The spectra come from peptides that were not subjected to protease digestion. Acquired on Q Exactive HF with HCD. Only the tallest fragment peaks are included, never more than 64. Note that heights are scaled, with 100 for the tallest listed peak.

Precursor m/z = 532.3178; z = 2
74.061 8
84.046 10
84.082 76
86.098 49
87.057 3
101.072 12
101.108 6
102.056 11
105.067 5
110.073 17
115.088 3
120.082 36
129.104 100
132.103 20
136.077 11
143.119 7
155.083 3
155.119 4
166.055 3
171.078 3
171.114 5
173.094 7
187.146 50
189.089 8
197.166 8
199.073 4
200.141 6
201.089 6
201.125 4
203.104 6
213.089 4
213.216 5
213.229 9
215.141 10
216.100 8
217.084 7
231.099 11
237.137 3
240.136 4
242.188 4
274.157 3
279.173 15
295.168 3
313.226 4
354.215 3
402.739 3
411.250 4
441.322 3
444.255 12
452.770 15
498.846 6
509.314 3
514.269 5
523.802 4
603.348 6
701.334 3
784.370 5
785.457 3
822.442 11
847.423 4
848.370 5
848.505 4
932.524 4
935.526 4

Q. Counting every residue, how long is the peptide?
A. 9 residues in total.

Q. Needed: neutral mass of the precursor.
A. In daltons, 1062.621, from (m/z − 1.00728) × 2.

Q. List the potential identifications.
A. KIAKESQFL
Confidence in the match: near certain, 99%

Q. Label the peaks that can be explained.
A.
m/z 84.05: immonium E-H2O
m/z 84.08: immonium K-NH3
m/z 86.10: immonium L/I
m/z 101.07: immonium Q
m/z 101.11: a_1
m/z 102.06: immonium E
m/z 120.08: immonium F
m/z 132.10: y_1
m/z 242.19: b_2
m/z 279.17: y_2
m/z 313.23: b_3
m/z 441.32: b_4
m/z 523.80: prec-NH3^2
m/z 785.46: b_7
m/z 822.44: y_7
m/z 932.52: b_8
m/z 935.53: y_8

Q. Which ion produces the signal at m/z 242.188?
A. The peak at m/z 242.188 belongs to b_2, i.e. the first 2 residues (KI), charge 1+.

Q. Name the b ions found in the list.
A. b2, b3, b4, b7 and b8.

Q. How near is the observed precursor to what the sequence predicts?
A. Since the calculated m/z is 532.3109, the error works out to +12.9 ppm.